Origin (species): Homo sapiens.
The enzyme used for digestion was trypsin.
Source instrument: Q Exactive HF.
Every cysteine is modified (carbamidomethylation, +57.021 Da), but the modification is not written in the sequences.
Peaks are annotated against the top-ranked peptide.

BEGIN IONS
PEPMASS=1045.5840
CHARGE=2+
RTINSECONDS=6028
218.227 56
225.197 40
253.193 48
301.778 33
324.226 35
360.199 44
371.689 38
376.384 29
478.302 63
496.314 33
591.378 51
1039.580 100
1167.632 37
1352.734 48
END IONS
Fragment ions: 360.199 -> y3 +NAR, 1039.580 -> y9, 1167.632 -> y10 +Q, 1352.734 -> y12 +NA, 253.193 -> b2 +[+26.0157]-II, 324.226 -> b3 +A, 496.314 -> b5 +AT, 478.302 -> b5-H2O, 591.378 -> b6-H2O, 225.197 -> a2
First choice: [+26.0157]-IIAATIENAQPILQIDNAR [0.35]